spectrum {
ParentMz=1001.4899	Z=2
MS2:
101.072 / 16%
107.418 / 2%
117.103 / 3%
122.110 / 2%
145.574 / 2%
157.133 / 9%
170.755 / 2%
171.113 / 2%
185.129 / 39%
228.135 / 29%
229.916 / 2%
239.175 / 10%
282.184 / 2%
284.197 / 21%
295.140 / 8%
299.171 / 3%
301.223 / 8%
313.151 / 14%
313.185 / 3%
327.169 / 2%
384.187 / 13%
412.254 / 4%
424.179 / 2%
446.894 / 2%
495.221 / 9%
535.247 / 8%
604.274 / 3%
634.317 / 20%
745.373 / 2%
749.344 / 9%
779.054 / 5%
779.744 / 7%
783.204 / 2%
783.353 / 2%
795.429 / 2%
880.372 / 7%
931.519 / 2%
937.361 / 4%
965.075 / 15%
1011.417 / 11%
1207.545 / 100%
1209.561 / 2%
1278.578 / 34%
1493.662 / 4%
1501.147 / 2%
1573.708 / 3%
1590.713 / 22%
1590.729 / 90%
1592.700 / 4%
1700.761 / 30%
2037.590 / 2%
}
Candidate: LAVQPSQAPVMMDVSSGER
Assignment confidence: 99%
Mods: none | Precursor mass error: -0.3 ppm | Intensity explained: 80% | Protein: Mitochondrial RNA binding protein (Tb08.26A17.830, D6XL11) | Protein's organism: Trypanosoma brucei | Measured neutral mass: 2000.965 Da | Order taken from the database: L1-A2, S6-Q7, P9-V10, S15-R19
Interpreted peaks:
101.072: imm(Q)
157.133: a2
171.113: int. AV
185.129: b2
228.135: int. VQ
284.197: b3
295.140: int. QPS-H2O
299.171: int. AVQ
313.151: int. QPS
384.187: int. PSQA
412.254: b4
535.247: y5
604.274: y11^2
634.317: y6
749.344: y7
795.429: b8
880.372: y8
1011.417: y9
1207.545: y11
1278.578: y12
1493.662: y14
1573.708: y15-NH3
1590.729: y15
1700.761: y16-H2O

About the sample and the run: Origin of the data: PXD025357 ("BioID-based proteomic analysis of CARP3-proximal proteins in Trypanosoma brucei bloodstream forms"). Origin (species): Trypanosoma brucei. Sample details: material: cells; time: bloodstream form. The protein sample was treated with trypsin for digestion. Acquisition was done on Q Exactive. Fragment m/z values are singly charged equivalents where a charge could be assigned, and as recorded otherwise.